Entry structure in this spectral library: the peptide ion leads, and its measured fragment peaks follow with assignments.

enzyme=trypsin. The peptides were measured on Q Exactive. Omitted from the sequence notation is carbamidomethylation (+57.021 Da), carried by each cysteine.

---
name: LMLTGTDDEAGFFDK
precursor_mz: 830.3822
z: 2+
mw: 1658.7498
peak_list:
  126.054: 46
  129.103: 48  # y1-H2O
  130.086: 54  # y1-NH3
  157.649: 48
  169.134: 541
  187.144: 85  # LT-CO internal
  197.129: 57  # LT-H2O internal
  215.139: 97  # LT internal
  217.137: 848  # a2
  245.132: 999  # b2
  262.140: 62  # y2
  409.208: 105  # y3
  440.388: 67
  613.300: 88  # y5
  684.336: 259  # y6
  928.397: 96  # y8
  1201.496: 465  # y11
  1302.566: 556
  1303.538: 516
  1415.637: 279  # y13
Probability correct: 99%

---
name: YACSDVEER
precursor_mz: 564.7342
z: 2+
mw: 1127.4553
peak_list:
  155.082: 123
  175.120: 353  # y1
  182.129: 130
  183.114: 212
  200.140: 132
  207.113: 871  # a2
  211.108: 84
  235.109: 461  # b2
  304.162: 338  # y2
  371.242: 130
  433.203: 290  # y3
  532.274: 629  # y4
  547.773: 118
  571.324: 136
  647.302: 679  # y5
  734.327: 999  # y6
  863.382: 334
  894.364: 876  # y7
  902.457: 349
  965.406: 546  # y8
Probability correct: 99%

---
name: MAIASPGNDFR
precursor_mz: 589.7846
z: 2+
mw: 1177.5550
peak_list:
  155.080: 16  # PG internal
  157.097: 18  # SP-CO internal
  157.134: 192  # AI-CO internal
  158.093: 36  # y1-NH3
  159.077: 35  # AS internal
  159.092: 27
  170.093: 21
  171.113: 25
  175.090: 470  # a2
  175.119: 199  # y1
  185.092: 18  # SP internal
  185.129: 234  # AI internal
  185.165: 18
  197.128: 26
  199.181: 70
  201.105: 16
  201.124: 36
  203.085: 945  # b2
  224.103: 18
  228.135: 19
  235.107: 24
  244.165: 33
  249.124: 30
  249.159: 35
  254.148: 24  # IAS-H2O internal
  256.166: 72  # AIA internal
  263.140: 72
  271.148: 27
  272.106: 87
  272.160: 25  # IAS internal
  274.121: 26
  290.117: 103
  293.112: 22
  305.161: 23  # y2-NH3
  316.169: 343  # b3
  322.188: 764  # y2
  324.102: 20
  343.144: 23
  353.170: 42  # y6(2+)
  361.155: 111
  384.152: 86  # PGND internal
  387.206: 37  # b4
  396.686: 29  # y7(2+)
  551.265: 25
  608.278: 100  # y5
  629.412: 24
  687.345: 34
  688.308: 95  # y6-NH3
  705.332: 999  # y6
  774.354: 72  # y7-H2O
  792.365: 647  # y7
  845.385: 30  # y8-H2O
  846.384: 32  # y8-H2O iso1
  863.400: 947  # y8
  961.446: 40
  976.483: 232  # y9
  1024.525: 34
  1047.525: 130  # y10
Probability correct: 99%